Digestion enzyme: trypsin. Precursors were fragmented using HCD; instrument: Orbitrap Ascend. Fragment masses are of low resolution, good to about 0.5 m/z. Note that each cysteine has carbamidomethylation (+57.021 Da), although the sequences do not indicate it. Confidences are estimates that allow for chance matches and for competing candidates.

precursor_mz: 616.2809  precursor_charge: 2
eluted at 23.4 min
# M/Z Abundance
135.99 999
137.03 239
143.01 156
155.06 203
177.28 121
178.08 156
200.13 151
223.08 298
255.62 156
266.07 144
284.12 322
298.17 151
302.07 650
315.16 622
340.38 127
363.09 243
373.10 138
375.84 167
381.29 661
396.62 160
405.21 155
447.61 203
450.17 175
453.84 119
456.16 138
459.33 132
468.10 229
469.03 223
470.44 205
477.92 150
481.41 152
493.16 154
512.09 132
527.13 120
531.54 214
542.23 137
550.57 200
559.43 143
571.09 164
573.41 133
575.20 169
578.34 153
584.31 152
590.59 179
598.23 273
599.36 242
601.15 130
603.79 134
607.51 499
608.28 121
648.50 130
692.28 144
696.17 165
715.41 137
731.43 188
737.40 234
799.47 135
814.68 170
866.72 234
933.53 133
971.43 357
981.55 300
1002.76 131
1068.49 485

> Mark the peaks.
155.06 (y1+); 223.08 (a2+); 284.12 (y2+); 381.29 (y3+); 607.51 (precursor-H2O++); 737.40 (y6+); 981.55 (y8+); 1068.49 (y9+)

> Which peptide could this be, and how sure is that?
YSDEENLPEK(+8)
Estimated confidence: 0.99

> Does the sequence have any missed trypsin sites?
Zero missed sites.